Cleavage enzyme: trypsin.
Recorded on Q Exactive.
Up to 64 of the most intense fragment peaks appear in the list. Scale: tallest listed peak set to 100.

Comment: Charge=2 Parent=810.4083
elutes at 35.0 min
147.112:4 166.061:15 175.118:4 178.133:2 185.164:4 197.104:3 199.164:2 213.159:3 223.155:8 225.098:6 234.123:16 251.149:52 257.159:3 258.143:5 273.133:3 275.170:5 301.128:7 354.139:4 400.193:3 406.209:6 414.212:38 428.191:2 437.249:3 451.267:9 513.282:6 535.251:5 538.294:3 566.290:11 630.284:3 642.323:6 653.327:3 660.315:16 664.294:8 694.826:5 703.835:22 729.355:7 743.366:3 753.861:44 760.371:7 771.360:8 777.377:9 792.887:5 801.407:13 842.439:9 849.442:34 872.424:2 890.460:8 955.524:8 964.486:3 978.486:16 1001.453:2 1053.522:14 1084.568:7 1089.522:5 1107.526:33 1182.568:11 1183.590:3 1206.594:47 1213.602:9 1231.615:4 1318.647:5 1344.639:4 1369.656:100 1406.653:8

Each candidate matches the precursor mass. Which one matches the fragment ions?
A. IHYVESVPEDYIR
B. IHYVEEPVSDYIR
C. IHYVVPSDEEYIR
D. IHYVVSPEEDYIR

The answer is B. The counts of b and y ions that match are 13 for A, 15 for B, 9 for C and 10 for D.

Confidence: 99%
Labelled peaks:
y(1)	175.118
a(2)	223.155
b(2)	251.149
internal HY-CO	273.133
internal HY	301.128
internal HYV	400.193
b(3)	414.212
y(3)	451.267
b(4)	513.282
y(4)	566.290
b(5)	642.323
y(5)	653.327
a(6)	743.366
y(12)²⁺	753.861
b(6)	771.360
y(7)	849.442
y(8)	978.486
y(9)-H2O	1089.522
y(9)	1107.526
y(10)	1206.594
y(11)	1369.656